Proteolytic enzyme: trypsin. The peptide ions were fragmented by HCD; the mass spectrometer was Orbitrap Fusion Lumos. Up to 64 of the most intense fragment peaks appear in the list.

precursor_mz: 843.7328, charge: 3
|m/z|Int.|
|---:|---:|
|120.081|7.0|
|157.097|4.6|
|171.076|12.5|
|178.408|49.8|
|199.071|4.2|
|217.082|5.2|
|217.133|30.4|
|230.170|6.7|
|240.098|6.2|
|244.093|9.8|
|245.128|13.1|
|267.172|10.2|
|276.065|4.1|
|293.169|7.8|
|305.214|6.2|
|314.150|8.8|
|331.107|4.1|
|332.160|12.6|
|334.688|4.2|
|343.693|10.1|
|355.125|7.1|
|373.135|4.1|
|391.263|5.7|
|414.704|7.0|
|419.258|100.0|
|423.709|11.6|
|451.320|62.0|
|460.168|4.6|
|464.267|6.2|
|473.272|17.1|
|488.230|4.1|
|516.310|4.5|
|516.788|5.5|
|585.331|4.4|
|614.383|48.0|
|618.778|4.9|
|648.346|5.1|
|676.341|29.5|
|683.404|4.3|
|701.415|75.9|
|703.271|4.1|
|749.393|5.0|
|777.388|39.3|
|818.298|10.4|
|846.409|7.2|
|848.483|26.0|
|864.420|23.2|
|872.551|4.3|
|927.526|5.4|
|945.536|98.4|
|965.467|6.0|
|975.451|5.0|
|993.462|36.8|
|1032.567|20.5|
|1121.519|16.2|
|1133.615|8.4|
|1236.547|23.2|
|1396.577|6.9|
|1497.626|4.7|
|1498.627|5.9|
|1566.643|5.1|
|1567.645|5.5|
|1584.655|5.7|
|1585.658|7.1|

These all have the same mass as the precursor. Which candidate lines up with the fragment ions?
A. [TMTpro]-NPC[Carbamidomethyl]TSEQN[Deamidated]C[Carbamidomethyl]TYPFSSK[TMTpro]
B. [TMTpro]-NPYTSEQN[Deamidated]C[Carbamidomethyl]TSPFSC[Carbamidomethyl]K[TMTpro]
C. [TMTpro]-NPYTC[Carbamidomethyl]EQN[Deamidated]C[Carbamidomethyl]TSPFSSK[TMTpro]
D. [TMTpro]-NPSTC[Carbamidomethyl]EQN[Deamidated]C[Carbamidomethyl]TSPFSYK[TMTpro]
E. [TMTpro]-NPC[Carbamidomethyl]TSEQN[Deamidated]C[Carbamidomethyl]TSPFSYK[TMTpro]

Pick E, [TMTpro]-NPC[Carbamidomethyl]TSEQN[Deamidated]C[Carbamidomethyl]TSPFSYK[TMTpro]. Matching the b and y ions to the spectrum gives 14 for A, 3 for B, 3 for C, 18 for D and 20 for E.

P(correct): 98%
Fragment ions: 120.081 (immonium F), 199.071 (internal SE-H2O), 217.082 (internal SE), 217.133 (internal PF-CO), 244.093 (internal QN[Deamidated]), 245.128 (internal PF), 276.065 (internal N[Deamidated]C[Carbamidomethyl]), 305.214 (tag ion), 314.150 (internal SPF-H2O), 332.160 (internal SPF), 355.125 (internal EQN[Deamidated]-H2O), 373.135 (internal EQN[Deamidated]), 391.263 (a1+), 419.258 (b1+), 451.320 (y1+), 460.168 (internal SEQN[Deamidated]), 464.267 (y5-H2O++), 473.272 (y5++), 516.310 (b2+), 516.788 (y6++), 614.383 (y2+), 648.346 (a3+), 676.341 (b3+), 683.404 (y3-H2O+), 701.415 (y3+), 703.271 (internal PC[Carbamidomethyl]TSEQ), 749.393 (a4+), 777.388 (b4+), 846.409 (b5-H2O+), 848.483 (y4+), 864.420 (b5+), 927.526 (y5-H2O+), 945.536 (y5+), 965.467 (a6+), 975.451 (b6-H2O+), 993.462 (b6+), 1032.567 (y6+), 1121.519 (b7+), 1133.615 (y7+), 1236.547 (b8+), 1396.577 (b9+), 1497.626 (b10+), 1498.627 (b10+ isotope), 1566.643 (b11-H2O+), 1567.645 (b11-NH3+), 1584.655 (b11+), 1585.658 (b11+ isotope)